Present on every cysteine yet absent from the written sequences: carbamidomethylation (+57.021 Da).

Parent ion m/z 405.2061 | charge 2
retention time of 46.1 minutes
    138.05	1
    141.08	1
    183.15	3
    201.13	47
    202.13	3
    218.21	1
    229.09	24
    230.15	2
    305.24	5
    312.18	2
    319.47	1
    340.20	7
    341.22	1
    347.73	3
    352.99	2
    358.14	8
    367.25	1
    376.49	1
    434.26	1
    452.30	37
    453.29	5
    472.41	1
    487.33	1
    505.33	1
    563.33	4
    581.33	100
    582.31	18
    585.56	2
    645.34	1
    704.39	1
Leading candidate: DLEFSAK (99%)
Modifications: none
Elemental formula: C36H56N8O13
Calculated mass: 808.3967 Da
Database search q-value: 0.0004
Organism: Mesomycoplasma hyopneumoniae
Order not fixed by the main ion series: A6-K7
Ions assigned:
201.13 a(2)
218.21 y(2)
229.09 b(2)
305.24 y(3)
340.20 b(3)-H2O
347.73 y(6)++
358.14 b(3)
452.30 y(4)
453.29 y(4) isotope
563.33 y(5)-H2O
581.33 y(5)
582.31 y(5) isotope

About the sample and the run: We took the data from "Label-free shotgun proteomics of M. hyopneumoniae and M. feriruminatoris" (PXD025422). Species listed for the study: Mesomycoplasma hyopneumoniae 232 and Mycoplasma feriruminatoris. Experimental condition: strain: 232; material: cells; medium: Hayflick medium without glucose with 0.5% sodium pyruvate; time: 48 h growth. Digestion of the proteins employed trypsin. Spectra from LTQ Orbitrap Velos, fragmentation method CID. Fragment m/z values are accurate only to about 0.5.